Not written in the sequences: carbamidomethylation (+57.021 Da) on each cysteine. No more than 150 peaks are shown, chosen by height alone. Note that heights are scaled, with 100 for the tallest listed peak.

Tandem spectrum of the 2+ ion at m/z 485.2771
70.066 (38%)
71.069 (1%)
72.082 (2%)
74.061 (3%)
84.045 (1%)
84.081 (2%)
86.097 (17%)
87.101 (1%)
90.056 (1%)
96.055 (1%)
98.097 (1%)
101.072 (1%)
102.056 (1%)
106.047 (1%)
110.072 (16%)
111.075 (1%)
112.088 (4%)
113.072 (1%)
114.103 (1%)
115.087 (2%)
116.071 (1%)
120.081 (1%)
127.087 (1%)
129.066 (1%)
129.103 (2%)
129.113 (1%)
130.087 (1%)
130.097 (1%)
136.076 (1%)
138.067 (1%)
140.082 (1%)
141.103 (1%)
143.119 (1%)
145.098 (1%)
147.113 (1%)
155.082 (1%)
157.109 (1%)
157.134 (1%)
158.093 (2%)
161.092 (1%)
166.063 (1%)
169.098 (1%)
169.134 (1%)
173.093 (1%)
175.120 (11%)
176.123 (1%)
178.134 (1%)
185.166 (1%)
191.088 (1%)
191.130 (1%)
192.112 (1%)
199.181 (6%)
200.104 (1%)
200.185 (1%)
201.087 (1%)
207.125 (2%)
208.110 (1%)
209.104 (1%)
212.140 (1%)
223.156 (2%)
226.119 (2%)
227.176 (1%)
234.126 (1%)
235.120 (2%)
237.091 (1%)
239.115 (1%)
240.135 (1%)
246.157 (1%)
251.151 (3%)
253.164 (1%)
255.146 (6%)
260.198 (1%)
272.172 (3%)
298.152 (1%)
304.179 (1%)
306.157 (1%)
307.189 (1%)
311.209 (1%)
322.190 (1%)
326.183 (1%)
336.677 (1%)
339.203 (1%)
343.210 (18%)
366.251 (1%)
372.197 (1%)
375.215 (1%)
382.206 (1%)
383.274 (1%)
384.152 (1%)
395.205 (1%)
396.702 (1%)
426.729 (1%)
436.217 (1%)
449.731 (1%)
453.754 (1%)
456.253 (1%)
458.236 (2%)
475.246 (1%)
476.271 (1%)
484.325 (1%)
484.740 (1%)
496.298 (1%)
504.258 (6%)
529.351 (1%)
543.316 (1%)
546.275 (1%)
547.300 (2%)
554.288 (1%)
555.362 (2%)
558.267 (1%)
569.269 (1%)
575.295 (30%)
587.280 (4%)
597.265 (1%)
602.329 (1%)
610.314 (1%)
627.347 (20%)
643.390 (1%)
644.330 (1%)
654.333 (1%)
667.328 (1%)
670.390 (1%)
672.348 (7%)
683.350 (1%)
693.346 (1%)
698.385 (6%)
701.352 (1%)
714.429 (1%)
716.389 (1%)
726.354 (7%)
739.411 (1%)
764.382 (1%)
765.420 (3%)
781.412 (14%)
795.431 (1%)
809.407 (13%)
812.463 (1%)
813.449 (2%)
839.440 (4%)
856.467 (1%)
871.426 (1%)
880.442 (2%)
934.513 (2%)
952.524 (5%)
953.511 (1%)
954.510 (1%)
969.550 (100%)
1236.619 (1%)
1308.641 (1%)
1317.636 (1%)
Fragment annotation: prec = 969.550; Imm-P = 70.066; b5 = 627.347; y3 = 343.210; Imm-L/I = 86.097; y1 = 175.120; y6-NH3 = 726.354; b6 = 698.385; a2 = 199.181; y2-NH3 = 255.146; Imm-R-NH3 = 112.088; y7-NH3 = 839.440; y5 = 587.280; y2 = 272.172; y4 = 458.236; y1-NH3 = 158.093; y1-H2O = 157.109; b2 = 227.176; y7 = 856.467; b3 = 383.274; b7 = 795.431; prec-H2O^2 = 476.271; y6^2 = 372.197; y5-H2O = 569.269; Imm-P+i = 71.069; Imm-E-H2O = 84.045; y1+i = 176.123; Imm-E = 102.056; y3-NH3 = 326.183; Imm-L/I+i = 87.101; a2+i = 200.185; b3-NH3 = 366.251; a6 = 670.390; Imm-R = 129.113
Peptide matches:
  LLREDAPR	0.99
PTMs: none | Molecular formula: C41H72N14O13 | Calculated mass: 968.5403 Da | Error: -0.7 ppm | Matched intensity: 60% | Protein match: Multifunctional cyclase-dehydratase-3-O-methyl transferase TcmN (tcmN1, A0ABY3YTA2) | Residues: 91-98 | Order not shown by the fragments: none

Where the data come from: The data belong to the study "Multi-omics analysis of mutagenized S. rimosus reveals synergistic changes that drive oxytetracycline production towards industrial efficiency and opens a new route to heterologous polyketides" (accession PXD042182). The biological source of the sample is Streptomyces rimosus subsp. rimosus. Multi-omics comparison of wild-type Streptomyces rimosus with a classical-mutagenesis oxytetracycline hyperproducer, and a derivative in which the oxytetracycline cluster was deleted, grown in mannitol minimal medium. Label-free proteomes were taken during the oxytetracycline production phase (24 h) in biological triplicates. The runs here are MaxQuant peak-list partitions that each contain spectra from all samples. Sample conditions: material: cells. Digestion of the proteins employed trypsin. Measured on Q Exactive HF. The peak lists were processed by MaxQuant, which moves fragments of known charge to their 1+ m/z.